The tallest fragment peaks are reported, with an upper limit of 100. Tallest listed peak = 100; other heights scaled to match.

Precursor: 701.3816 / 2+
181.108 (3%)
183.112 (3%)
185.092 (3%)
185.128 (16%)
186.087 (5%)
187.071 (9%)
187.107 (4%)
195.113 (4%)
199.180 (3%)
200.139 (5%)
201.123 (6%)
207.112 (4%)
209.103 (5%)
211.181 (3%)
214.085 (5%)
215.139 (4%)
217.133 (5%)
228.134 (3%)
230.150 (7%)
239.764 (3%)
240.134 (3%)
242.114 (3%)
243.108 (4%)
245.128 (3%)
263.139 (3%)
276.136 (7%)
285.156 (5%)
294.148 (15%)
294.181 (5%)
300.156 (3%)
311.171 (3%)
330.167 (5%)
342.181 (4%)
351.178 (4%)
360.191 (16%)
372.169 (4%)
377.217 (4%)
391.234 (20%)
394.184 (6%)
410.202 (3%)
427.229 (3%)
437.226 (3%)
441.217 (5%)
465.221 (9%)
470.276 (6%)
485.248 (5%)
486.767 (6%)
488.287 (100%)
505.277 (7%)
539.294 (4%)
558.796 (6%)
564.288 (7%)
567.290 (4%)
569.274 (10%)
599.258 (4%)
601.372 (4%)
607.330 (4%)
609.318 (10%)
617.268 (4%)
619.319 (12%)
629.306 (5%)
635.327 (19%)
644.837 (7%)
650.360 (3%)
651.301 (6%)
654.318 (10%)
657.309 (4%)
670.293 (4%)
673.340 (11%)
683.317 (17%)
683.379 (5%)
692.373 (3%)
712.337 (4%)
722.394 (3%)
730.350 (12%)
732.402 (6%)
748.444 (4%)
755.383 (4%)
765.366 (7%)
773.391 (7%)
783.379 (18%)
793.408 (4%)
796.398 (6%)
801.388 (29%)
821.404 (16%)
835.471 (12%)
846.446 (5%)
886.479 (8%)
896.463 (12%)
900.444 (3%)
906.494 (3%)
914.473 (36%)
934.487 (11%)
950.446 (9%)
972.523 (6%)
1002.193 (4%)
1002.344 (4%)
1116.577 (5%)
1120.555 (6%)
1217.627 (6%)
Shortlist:
1) IATGSHSFIPPFK (prob. 99%)
Modified residues: none; Chemical formula: C67H100N16O17; Mass error: +2.4 ppm; Bonds covered: 10 of 12; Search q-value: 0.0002; From protein: Dihydrolipoamide dehydrogenase (lpd-2, Q8KB36); Neutral mass: 1400.749 Da; Specificity: one end was not made by the enzyme; Order not fixed by the main ion series: G4-S5, F12-K13
Peak identities:
y2	294.181
y3	391.234
y4	488.287
y5	601.372
y6	748.444
y7	835.471
y8	972.523
y8^2	486.767
y10	1116.577
y10^2	558.796
y11	1217.627
y11^2	609.318
y12^2	644.837
b2	185.128
b6	567.290
b7	654.318
b8	801.388
b9	914.473
y4-H2O	470.276
b8-H2O	783.379
b9-H2O	896.463
b12-H2O^2	619.319
a6	539.294
a8	773.391
a9	886.479
p-H2O^2	692.373
int(PP)	195.113
int(PF-CO)	217.133
int(PF)	245.128
int(PPF)	342.181
int(HSF)	372.169
int(HSFI)	485.248

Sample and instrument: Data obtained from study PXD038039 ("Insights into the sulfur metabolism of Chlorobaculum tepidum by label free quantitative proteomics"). The sample material stems from Chlorobaculum tepidum TLS. The sample: material: whole cell lysate; time: 40 hours post incubation. Proteins were cut into peptides with trypsin. The method of fragmentation was HCD.